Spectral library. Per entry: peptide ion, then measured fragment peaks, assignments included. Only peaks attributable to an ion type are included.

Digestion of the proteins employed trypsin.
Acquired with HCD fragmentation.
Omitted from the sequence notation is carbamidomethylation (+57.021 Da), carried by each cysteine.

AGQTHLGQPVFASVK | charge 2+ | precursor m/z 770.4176
1294.647   3078 b13; 1276.652   1679 b13-18; 1207.629   1910 b12; 1182.664   3511 y11; 1136.603   1636 b11
1045.598   5832 y10; 989.523   3762 b10; 932.520   9999 y9; 793.401   5866 b8; 761.911   1774 parent-17^2+
761.417   1717 parent-18^2+; 747.431   6653 y7; 706.399   1944 y13^2+; 642.360   1743 y12^2+; 608.319   5809 b6
591.837   3741 y11^2+; 580.322   2631 a6; 568.799   1550 b11^2+; 551.322   3439 y5; 477.228   2070 b5-18
404.251   2448 y4; 333.212   2433 y3; 147.113   3912 y1; 130.086   1947 y1-17; 129.102   4558 y1-18
120.081   2011 immonium F; 110.072   3439 immonium H; 101.071   3445 a2
How sure: 99%

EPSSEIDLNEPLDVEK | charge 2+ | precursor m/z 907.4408
1413.708   1646 y12; 1284.667   3882 y11; 1171.580   8466 y10; 1056.551   4197 y9; 943.471   4480 y8
829.427   1786 y7; 811.419   1427 y7-18; 700.387   9999 y6; 629.280   2240 internal PSSEID; 625.281   1762 b6-18
554.280   1261 internal PLDVE; 530.210   1820 b5; 512.198   4979 b5-18; 490.251   2015 y4; 383.158   1354 b4-18
375.222   1879 y3; 326.171   1760 internal PLD; 304.114   1953 internal SSE; 296.122   1433 b3-18; 286.103   1992 internal SSE-18
276.155   2573 y2; 258.144   2041 y2-18; 228.134   1524 internal LN; 227.103   1797 b2; 217.082   1176 internal SE
209.092   1924 b2-18; 199.107   1707 a2; 199.072   3959 internal SE-18; 147.112   3236 y1; 130.086   1326 y1-17
129.102   2100 y1-18
How sure: 99%